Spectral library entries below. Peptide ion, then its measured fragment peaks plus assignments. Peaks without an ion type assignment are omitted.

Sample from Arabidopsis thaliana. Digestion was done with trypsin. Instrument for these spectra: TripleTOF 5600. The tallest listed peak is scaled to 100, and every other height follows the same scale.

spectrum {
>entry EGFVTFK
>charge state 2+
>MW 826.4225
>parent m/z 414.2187
    120.081   100 immonium F
    147.114   24 y1
    294.181   41 y2
    395.230   74 y3
    494.298   24 y4
    516.253   9 b5-H2O
    641.372   12 y5
}
Assignment confidence: firm

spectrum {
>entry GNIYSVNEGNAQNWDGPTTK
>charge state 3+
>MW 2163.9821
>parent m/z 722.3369
    172.072   31 b2
    285.160   23 b3
    446.263   46 y4
    448.216   46 b4
    503.280   95 y5
    616.302   23 b6-H2O
    618.307   74 y6
    634.322   54 b6
    644.790   23 y12++
    766.345   41 y14++
    804.385   56 y7
    918.430   100 y8
    1029.450   41 y9-NH3
    1046.475   54 y9
    1048.466   33 b10
    1102.496   24 b11-NH3
    1117.533   31 y10
    1271.568   18 y12-NH3
    1288.617   33 y12
}
Assignment confidence: firm